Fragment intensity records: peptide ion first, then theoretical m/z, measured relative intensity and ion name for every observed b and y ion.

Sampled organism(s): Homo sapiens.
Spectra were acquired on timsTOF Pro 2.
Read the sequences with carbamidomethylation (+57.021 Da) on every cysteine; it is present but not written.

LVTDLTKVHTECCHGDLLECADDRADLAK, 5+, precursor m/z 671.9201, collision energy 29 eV
[
213.160 : 71 (b2)
331.234 : 46 (y3)
337.203 : 100 (y6^2)
394.717 : 69 (y7^2)
542.318 : 52 (b5)
632.285 : 94 (y11^2)
688.827 : 22 (y12^2)
745.369 : 98 (y13^2)
779.374 : 51 (b13^2)
831.394 : 52 (y15^2)
903.453 : 24 (y8)
974.490 : 25 (y9)
1007.588 : 47 (b9)
1047.011 : 9 (b18^2)
1134.521 : 38 (y10)
]

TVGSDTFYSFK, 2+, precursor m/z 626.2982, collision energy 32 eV
[
381.213 : 68 (y3)
544.277 : 40 (y4)
691.345 : 47 (y5)
792.393 : 43 (y6)
907.420 : 22 (y7)
994.452 : 32 (y8)
1051.473 : 100 (y9)
1150.542 : 31 (y10)
]

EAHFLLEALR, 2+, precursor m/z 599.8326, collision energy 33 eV
[
338.146 : 66 (b3)
485.214 : 93 (b4)
488.283 : 91 (y4)
598.298 : 50 (b5)
601.367 : 48 (y5)
714.451 : 41 (y6)
861.519 : 76 (y7)
911.462 : 100 (b8)
998.578 : 61 (y8)
1024.546 : 55 (b9)
]